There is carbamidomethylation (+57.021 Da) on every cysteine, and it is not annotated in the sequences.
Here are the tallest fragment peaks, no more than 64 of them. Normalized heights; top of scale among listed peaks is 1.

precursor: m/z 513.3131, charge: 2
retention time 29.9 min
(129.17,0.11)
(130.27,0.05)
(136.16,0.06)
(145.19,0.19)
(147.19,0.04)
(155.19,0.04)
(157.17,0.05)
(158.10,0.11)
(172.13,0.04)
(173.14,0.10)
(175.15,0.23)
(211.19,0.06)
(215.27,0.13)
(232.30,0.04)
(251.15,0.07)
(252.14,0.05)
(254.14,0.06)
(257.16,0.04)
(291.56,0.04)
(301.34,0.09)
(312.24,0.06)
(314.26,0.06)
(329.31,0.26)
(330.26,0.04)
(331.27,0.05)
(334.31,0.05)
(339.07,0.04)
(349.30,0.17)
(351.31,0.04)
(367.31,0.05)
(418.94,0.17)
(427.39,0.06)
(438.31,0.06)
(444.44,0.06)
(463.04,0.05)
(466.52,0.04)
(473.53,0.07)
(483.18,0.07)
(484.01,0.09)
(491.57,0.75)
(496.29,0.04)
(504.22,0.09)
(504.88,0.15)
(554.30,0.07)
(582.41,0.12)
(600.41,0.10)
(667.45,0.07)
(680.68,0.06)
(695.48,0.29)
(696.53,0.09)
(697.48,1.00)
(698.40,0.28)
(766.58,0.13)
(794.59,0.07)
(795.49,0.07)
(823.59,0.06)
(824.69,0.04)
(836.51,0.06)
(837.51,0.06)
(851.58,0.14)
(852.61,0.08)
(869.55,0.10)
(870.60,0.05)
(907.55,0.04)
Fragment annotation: y_1 +R (175.15), y_2 +G (232.30), y_3 +V (331.27), y_4 +L (444.44), y_6 +GV (600.41), y_7 +P (697.48), y_7++ (349.30), b_2 +TA (173.14), b_3 +R (329.31), b_6 +PGV (582.41), b_7 +L (695.48), b_8 +V (794.59), b_9 +G (851.58), y_1-H2O (157.17), y_1-NH3 (158.10), y_3-NH3 (314.26), y_8-NH3 (836.51), y_9-NH3 (907.55), b_2-H2O (155.19), b_3-NH3 (312.24), a_2 (145.19), a_3 (301.34), a_7 (667.45), a_8 (766.58), a_9 (823.59), parent-H2O++ (504.22), b_7 isotope (696.53), y_7 isotope (698.40), b_9 isotope (852.61)
Best candidate: TARPGVLVGR [99%]
PTMs: none
Chemical formula: C44H80N16O12
Calculated mass: 1024.6142 Da
Precursor mass error: -2.4 ppm
Share of listed intensity explained: 58%
Backbone bonds with an ion: 7 of 9
Measured neutral mass: 1024.612 Da

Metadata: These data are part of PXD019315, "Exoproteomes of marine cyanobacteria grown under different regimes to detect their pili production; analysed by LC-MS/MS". Species of origin: Synechococcus sp. The sample: strain: WH7803; genotype: wild type; medium: ASW medium. The protein sample was treated with trypsin for digestion. The instrument was Orbitrap Fusion, and the fragmentation method was HCD. Low-resolution MS/MS; allow 0.5 m/z on fragment masses.